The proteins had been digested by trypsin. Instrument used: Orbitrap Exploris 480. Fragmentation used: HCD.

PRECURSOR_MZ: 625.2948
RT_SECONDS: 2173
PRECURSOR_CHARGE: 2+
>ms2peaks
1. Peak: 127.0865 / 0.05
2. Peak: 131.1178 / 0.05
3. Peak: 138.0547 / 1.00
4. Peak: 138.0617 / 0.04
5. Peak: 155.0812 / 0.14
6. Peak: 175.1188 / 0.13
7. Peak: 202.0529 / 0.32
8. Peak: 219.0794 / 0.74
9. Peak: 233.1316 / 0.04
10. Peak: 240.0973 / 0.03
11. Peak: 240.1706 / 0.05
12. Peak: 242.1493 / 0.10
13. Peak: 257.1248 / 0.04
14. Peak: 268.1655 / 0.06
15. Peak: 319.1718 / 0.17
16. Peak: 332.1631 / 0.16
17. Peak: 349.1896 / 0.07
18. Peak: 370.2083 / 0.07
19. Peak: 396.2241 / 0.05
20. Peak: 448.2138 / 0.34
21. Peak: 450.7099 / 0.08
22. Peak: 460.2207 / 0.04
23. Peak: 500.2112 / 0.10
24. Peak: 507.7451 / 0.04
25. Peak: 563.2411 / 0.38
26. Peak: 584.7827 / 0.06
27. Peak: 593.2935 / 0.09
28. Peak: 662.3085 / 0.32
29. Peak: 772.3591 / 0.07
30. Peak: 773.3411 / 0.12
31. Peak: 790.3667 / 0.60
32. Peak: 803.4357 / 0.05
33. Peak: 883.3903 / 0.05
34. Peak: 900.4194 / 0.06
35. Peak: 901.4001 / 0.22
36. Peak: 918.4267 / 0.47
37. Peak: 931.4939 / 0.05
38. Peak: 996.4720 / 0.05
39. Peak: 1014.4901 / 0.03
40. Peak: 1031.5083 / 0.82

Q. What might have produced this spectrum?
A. AM(ox)LQQVDEGSR
How sure: 99%

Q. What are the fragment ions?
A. 175.1188 y1, 319.1718 y3, 448.2138 y4, 563.2411 y5, 662.3085 y6, 790.3667 y7, 918.4267 y8, 1031.5083 y9, 219.0794 b2, 332.1631 b3, 460.2207 b4, 772.3591 y7-18, 773.3411 y7-17, 900.4194 y8-18, 901.4001 y8-17, 450.7099 y8-18^2, 1014.4901 y9-17, 507.7451 y9-17^2, 155.0812 b2-64, 268.1655 b3-64, 396.2241 b4-64, 593.2935 precursor-64^2, 242.1493 internal LQ, 257.1248 internal QQ, 370.2083 internal LQQ

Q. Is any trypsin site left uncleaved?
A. No missed cleavages.

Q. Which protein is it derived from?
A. Uncharacterized protein (AXG93_399s1250, A0A176WL04), residues 2218 to 2228.